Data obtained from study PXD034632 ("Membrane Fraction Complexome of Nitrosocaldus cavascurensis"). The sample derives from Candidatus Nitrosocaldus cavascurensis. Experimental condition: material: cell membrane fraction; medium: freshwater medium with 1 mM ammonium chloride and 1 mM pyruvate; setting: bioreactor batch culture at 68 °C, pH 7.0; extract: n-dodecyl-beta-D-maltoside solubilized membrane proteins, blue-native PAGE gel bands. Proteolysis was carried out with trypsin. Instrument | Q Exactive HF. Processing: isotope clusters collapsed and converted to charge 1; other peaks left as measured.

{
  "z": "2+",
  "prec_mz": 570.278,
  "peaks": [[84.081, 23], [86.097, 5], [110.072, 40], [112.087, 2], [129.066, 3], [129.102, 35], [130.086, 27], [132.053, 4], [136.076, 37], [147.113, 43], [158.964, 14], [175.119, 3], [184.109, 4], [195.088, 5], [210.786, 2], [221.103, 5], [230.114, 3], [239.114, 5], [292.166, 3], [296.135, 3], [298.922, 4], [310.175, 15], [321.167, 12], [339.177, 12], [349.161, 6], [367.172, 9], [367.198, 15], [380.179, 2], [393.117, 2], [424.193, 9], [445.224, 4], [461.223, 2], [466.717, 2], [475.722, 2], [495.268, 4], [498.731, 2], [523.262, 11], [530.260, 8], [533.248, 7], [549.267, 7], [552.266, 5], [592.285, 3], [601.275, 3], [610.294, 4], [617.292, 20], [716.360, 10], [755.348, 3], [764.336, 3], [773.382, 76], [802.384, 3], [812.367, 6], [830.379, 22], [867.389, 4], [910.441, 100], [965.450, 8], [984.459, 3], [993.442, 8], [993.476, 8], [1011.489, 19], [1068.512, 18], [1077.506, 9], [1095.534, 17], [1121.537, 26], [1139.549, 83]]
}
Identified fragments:
- 84.081: imm. K-NH3
- 110.072: imm. H
- 129.066: b2
- 129.102: y1-H2O
- 130.086: y1-NH3
- 136.076: imm. Y
- 147.113: y1
- 195.088: int. HG
- 221.103: int. TH-H2O
- 230.114: b3
- 239.114: int. TH
- 292.166: y2-H2O
- 296.135: int. GTH
- 310.175: y2
- 339.177: a4
- 349.161: b4-H2O
- 367.172: b4
- 367.198: y3
- 424.193: b5
- 495.268: a6
- 523.262: b6
- 530.260: y4
- 592.285: b7-H2O
- 610.294: b7
- 617.292: y5
- 716.360: y6
- 755.348: b8-H2O
- 773.382: y7
- 802.384: a9
- 812.367: b9-H2O
- 830.379: b9
- 910.441: y8
- 965.450: a10
- 993.442: b10
- 993.476: y9-H2O
- 1011.489: y9
- 1068.512: y10
- 1139.549: parent
What it could be: {"AGTHGVSYGYK": "99%"}
Mods: none
Explained intensity: 82%
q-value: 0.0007
Observed mass: 1138.541 Da
Peptide ends: one end was not made by the enzyme